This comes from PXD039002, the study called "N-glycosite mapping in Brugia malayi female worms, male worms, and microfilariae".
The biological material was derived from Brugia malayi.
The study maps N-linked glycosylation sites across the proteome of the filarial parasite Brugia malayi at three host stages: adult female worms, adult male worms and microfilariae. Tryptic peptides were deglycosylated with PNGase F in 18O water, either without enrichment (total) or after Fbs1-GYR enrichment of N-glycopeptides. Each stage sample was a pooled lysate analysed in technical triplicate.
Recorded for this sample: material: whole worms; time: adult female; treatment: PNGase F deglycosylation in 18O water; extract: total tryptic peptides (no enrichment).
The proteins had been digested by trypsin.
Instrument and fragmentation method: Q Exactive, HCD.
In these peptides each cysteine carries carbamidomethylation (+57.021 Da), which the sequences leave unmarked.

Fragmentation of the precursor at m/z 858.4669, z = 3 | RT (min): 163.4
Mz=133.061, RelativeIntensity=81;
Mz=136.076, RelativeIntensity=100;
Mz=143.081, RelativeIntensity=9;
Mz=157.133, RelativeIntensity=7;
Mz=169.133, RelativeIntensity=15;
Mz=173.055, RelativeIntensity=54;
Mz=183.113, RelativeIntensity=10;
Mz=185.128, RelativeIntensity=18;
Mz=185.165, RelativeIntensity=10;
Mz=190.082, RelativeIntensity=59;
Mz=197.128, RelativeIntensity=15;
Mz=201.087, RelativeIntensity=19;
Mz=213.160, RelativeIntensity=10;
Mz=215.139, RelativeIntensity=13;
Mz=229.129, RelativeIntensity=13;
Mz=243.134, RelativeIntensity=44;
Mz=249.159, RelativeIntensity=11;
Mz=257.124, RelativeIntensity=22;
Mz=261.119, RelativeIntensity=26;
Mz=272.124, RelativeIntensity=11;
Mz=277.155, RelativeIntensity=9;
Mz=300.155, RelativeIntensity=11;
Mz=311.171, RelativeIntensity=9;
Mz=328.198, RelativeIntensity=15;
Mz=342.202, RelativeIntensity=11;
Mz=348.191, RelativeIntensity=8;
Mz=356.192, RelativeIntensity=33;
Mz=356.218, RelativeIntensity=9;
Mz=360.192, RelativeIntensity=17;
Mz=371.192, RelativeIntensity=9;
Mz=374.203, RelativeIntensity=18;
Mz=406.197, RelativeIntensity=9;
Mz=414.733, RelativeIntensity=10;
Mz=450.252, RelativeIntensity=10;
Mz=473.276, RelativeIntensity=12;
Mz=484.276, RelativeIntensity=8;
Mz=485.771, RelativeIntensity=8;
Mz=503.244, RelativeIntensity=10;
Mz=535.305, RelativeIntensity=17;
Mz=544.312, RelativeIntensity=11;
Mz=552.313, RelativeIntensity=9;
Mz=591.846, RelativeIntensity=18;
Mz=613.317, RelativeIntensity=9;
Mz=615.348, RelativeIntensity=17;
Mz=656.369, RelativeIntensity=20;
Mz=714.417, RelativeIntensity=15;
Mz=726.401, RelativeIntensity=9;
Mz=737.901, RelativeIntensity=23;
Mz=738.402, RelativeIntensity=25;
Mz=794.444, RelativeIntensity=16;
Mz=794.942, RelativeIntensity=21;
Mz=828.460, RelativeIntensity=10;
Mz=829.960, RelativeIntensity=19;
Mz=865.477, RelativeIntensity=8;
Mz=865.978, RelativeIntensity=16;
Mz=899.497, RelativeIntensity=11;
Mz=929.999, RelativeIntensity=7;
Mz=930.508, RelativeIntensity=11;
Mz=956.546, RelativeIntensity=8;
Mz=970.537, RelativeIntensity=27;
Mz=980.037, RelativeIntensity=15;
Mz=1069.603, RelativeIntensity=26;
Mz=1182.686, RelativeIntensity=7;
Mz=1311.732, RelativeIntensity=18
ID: VGAGAPVYLAAVLEYLAAEVLELAGN (99%)
Elemental formula: C119H189N27O36
Monoisotopic mass: 2572.3789 Da
Precursor error: +0.0 ppm
Explained intensity: 72%
Backbone bonds with an ion: 13 of 25
Precursor neutral mass: 2572.379 Da
Cleavage: one end was not made by the enzyme
Order not shown by the fragments: V1-A5, P6-V7, Y8-L9, Y15-L21
Ion assignments:
Mz=133.061, RelativeIntensity=81, id=y1;
Mz=136.076, RelativeIntensity=100, id=Imm-Y;
Mz=143.081, RelativeIntensity=9, id=int AA;
Mz=157.133, RelativeIntensity=7, id=int LA-CO;
Mz=169.133, RelativeIntensity=15, id=int PV-CO;
Mz=173.055, RelativeIntensity=54, id=y2-NH3;
Mz=183.113, RelativeIntensity=10, id=n/a;
Mz=185.128, RelativeIntensity=18, id=int LA;
Mz=185.165, RelativeIntensity=10, id=int VL-CO;
Mz=190.082, RelativeIntensity=59, id=y2;
Mz=197.128, RelativeIntensity=15, id=int PV;
Mz=201.087, RelativeIntensity=19, id=int AE;
Mz=213.160, RelativeIntensity=10, id=int VL;
Mz=215.139, RelativeIntensity=13, id=int LE-CO;
Mz=229.129, RelativeIntensity=13, id=n/a;
Mz=243.134, RelativeIntensity=44, id=int LE;
Mz=249.159, RelativeIntensity=11, id=int YL-CO;
Mz=257.124, RelativeIntensity=22, id=int GAGA;
Mz=261.119, RelativeIntensity=26, id=y3;
Mz=272.124, RelativeIntensity=11, id=int AAE;
Mz=277.155, RelativeIntensity=9, id=int YL;
Mz=300.155, RelativeIntensity=11, id=int AEV;
Mz=311.171, RelativeIntensity=9, id=n/a;
Mz=328.198, RelativeIntensity=15, id=a5;
Mz=342.202, RelativeIntensity=11, id=int VLE;
Mz=348.191, RelativeIntensity=8, id=int YLA;
Mz=356.192, RelativeIntensity=33, id=b5;
Mz=356.218, RelativeIntensity=9, id=int LEL;
Mz=360.192, RelativeIntensity=17, id=int PVY;
Mz=371.192, RelativeIntensity=9, id=int AAEV;
Mz=374.203, RelativeIntensity=18, id=y4;
Mz=406.197, RelativeIntensity=9, id=int LEY;
Mz=414.733, RelativeIntensity=10, id=n/a;
Mz=450.252, RelativeIntensity=10, id=n/a;
Mz=473.276, RelativeIntensity=12, id=int PVYL;
Mz=484.276, RelativeIntensity=8, id=n/a;
Mz=485.771, RelativeIntensity=8, id=n/a;
Mz=503.244, RelativeIntensity=10, id=y5;
Mz=535.305, RelativeIntensity=17, id=n/a;
Mz=544.312, RelativeIntensity=11, id=int PVYLA;
Mz=552.313, RelativeIntensity=9, id=b7;
Mz=591.846, RelativeIntensity=18, id=n/a;
Mz=613.317, RelativeIntensity=9, id=n/a;
Mz=615.348, RelativeIntensity=17, id=int PVYLAA;
Mz=656.369, RelativeIntensity=20, id=n/a;
Mz=714.417, RelativeIntensity=15, id=n/a;
Mz=726.401, RelativeIntensity=9, id=n/a;
Mz=737.901, RelativeIntensity=23, id=n/a;
Mz=738.402, RelativeIntensity=25, id=n/a;
Mz=794.444, RelativeIntensity=16, id=n/a;
Mz=794.942, RelativeIntensity=21, id=n/a;
Mz=828.460, RelativeIntensity=10, id=b9;
Mz=829.960, RelativeIntensity=19, id=n/a;
Mz=865.477, RelativeIntensity=8, id=n/a;
Mz=865.978, RelativeIntensity=16, id=n/a;
Mz=899.497, RelativeIntensity=11, id=b10;
Mz=929.999, RelativeIntensity=7, id=n/a;
Mz=930.508, RelativeIntensity=11, id=n/a;
Mz=956.546, RelativeIntensity=8, id=n/a;
Mz=970.537, RelativeIntensity=27, id=b11;
Mz=980.037, RelativeIntensity=15, id=n/a;
Mz=1069.603, RelativeIntensity=26, id=b12;
Mz=1182.686, RelativeIntensity=7, id=b13;
Mz=1311.732, RelativeIntensity=18, id=b14